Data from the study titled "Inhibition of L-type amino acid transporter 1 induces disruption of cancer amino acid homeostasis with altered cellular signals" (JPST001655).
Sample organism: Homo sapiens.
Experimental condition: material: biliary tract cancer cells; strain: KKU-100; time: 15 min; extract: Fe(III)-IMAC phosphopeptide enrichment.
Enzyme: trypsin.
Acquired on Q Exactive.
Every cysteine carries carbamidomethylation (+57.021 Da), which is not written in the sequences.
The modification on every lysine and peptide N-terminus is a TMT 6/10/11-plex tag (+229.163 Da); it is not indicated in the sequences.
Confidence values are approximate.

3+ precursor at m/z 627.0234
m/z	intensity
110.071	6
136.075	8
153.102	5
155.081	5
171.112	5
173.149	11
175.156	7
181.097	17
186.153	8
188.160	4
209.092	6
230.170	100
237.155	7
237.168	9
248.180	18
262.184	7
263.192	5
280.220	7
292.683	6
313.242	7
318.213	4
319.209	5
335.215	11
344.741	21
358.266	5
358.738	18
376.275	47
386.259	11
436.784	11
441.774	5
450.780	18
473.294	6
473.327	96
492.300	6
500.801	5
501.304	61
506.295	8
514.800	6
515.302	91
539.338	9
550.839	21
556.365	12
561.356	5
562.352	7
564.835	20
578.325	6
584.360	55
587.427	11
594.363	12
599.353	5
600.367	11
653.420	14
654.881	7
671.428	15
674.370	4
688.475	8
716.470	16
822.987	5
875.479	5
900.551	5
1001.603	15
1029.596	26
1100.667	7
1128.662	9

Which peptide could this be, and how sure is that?
KEPSEVPT(ph)PK, near certain

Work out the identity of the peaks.
376.275 y1 | 473.327 y2 | 237.168 y2(2+) | 587.427 b1 | 716.470 b2 | 358.738 b2(2+) | 900.551 b4 | 450.780 b4(2+) | 1029.596 b5 | 515.302 b5(2+) | 1128.662 b6 | 564.835 b6(2+) | 358.266 y1-H2O | 556.365 y3-H3PO4 | 653.420 y4-H3PO4 | 441.774 b4-H2O(2+) | 506.295 b5-H2O(2+) | 654.881 b8-H3PO4(2+) | 688.475 a2 | 1001.603 a5 | 1100.667 a6 | 594.363 precursor-H3PO4(3+) | 230.170 whole tag

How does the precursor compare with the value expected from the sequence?
The m/z should be 627.0230 in theory, so the error is +0.6 ppm.